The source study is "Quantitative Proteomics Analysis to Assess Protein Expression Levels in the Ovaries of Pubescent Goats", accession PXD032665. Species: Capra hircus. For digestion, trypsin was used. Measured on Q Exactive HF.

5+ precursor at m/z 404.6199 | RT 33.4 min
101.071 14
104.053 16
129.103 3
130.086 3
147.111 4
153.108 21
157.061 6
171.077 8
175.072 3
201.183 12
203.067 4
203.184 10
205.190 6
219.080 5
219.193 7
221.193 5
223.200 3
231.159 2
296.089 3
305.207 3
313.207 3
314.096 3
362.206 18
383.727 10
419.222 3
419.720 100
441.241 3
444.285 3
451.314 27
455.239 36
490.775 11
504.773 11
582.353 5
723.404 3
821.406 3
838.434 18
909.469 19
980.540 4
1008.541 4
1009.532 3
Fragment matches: 451.314 y1 +K[iTRAQ8plex] | 582.353 y2 +M | 231.159 b1++ +[iTRAQ8plex]-R | 723.404 b3 +FD | 362.206 b3++ | 838.434 b4 +D | 419.720 b4++ | 909.469 b5 +A | 455.239 b5++ | 1008.541 b6 +V | 504.773 b6++ | 821.406 b4-NH3 | 980.540 a6 | 175.072 internal-SD-CO | 203.067 internal-SD | 101.071 Imm-Q | 104.053 Imm-M
Call: [iTRAQ8plex]-RFDDAVVQSDMK[iTRAQ8plex] - confident
Molecular formula: C73[13C]14H143N23[15N]2O27S
Share of listed intensity explained: 68%
Observed mass: 2018.063 Da
Stretches of unproven order: F2-D3, V7-D10